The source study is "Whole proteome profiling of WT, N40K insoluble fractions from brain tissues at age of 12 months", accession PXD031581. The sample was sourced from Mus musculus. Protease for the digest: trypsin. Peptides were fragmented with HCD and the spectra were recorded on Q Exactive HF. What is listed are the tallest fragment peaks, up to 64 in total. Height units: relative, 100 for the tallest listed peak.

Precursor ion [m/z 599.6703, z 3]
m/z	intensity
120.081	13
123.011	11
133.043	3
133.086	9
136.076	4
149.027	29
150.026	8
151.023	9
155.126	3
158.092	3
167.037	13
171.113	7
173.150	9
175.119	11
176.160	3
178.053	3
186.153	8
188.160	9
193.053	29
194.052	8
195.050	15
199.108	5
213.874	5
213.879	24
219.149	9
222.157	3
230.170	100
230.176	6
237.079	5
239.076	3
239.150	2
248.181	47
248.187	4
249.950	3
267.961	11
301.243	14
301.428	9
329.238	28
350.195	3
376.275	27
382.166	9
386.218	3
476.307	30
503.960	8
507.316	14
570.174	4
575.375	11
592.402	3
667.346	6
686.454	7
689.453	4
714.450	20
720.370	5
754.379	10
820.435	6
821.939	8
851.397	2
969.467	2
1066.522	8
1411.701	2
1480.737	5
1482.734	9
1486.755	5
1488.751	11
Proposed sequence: [+229.1629]-VFVRPTNSC[+57.0215]MK[+229.1629] - confident
Modifications: a TMT 6/10/11-plex tag on the N-terminus, carbamidomethylation on C9 and a TMT 6/10/11-plex tag on K11; Elemental formula: C73[13C]8H135N19[15N]2O20S2; Mass error: +2.7 ppm; Matched intensity: 41%; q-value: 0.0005; Protein: Ephrin-A5 (Efna5, O08543); Protein's organism: Mus musculus
Annotated peaks: 120.081 is imm(F); 133.043 is imm(C(cam)); 230.170 is tag ion; 301.243 is a1; 329.238 is b1; 376.275 is y1; 476.307 is b2; 507.316 is y2; 575.375 is b3; 667.346 is y3; 714.450 is b4-NH3; 754.379 is y4; 851.397 is y5-NH3; 969.467 is y6; 1066.522 is y7